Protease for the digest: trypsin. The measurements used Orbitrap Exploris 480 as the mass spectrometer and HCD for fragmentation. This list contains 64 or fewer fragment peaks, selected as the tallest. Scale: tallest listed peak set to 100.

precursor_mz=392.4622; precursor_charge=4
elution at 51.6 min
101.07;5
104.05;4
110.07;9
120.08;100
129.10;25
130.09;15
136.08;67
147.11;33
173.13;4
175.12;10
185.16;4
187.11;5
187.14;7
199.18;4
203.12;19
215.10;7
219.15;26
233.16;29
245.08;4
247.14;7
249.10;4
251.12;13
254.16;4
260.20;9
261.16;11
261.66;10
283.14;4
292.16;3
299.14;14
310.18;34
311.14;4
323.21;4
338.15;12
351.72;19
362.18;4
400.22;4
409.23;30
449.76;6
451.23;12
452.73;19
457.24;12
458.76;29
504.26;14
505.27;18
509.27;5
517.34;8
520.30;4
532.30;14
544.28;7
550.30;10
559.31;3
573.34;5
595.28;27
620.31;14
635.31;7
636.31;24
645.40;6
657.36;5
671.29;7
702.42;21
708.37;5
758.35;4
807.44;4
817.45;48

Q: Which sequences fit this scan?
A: AEHLVLPRPEDYK
Chance of being right: 99%

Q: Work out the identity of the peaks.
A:
110.07,H immonium
129.10,y(1)-H2O
130.09,y(1)-NH3
136.08,Y immonium
147.11,y(1)
292.16,y(2)-H2O
310.18,y(2)
338.15,b(3)
451.23,b(4)
452.73,y(7) 2+
509.27,y(8) 2+
550.30,b(5)
595.28,PRPED internal
758.35,PRPEDY internal
Further peaks fit a co-eluting peptide: IFVDGGATLKR, charge 3, m/z 392.90; its peaks: y(1) 175.12, b(2) 261.16, y(4) 517.34, y(6) 645.40, y(7) 702.42, y(8) 817.45